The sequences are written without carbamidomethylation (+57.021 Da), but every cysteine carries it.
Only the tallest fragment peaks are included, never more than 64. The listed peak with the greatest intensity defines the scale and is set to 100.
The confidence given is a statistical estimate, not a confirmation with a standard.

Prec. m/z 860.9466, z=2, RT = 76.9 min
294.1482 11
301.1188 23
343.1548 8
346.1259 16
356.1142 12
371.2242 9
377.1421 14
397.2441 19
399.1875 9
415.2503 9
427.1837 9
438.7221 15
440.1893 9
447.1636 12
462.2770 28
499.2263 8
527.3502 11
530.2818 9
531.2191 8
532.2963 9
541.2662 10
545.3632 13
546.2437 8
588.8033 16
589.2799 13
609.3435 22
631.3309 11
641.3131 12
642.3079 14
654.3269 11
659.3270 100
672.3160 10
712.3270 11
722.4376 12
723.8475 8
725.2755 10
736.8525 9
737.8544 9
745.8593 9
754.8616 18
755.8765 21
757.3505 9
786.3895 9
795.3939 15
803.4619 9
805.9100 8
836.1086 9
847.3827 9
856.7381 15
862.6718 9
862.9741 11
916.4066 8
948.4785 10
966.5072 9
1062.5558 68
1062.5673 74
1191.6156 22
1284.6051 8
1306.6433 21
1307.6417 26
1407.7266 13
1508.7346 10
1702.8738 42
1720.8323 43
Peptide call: LVTTDEPENLFAIMK (prob. 0.99)
Modified residues: none
Bonds covered: 7 of 14
Order taken from the database: L1-V2, P7-N9, A12-K15
Assigned peaks: y4+ = 462.28, y5+ = 609.34, y6+ = 722.44, y9+ = 1062.57, y10+ = 1191.62, y11+ = 1306.64, y13+ = 1508.73, y13++ = 754.86, b4+ = 415.25, b5+ = 530.28, b6+ = 659.33, y8-NH3+ = 948.48, y13-H2O++ = 745.86, y14-H2O++ = 795.39, b4-H2O+ = 397.24, b6-H2O+ = 641.31, a6+ = 631.33, int(TDE) = 346.13, y11+ M+1 = 1307.64

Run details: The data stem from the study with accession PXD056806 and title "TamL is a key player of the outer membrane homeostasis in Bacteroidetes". organism=Flavobacterium johnsoniae. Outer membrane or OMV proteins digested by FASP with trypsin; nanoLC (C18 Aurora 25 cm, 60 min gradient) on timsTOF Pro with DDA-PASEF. Sample details: medium: CYE medium. Proteolysis was carried out with trypsin. Mass spectrometer used: timsTOF Pro.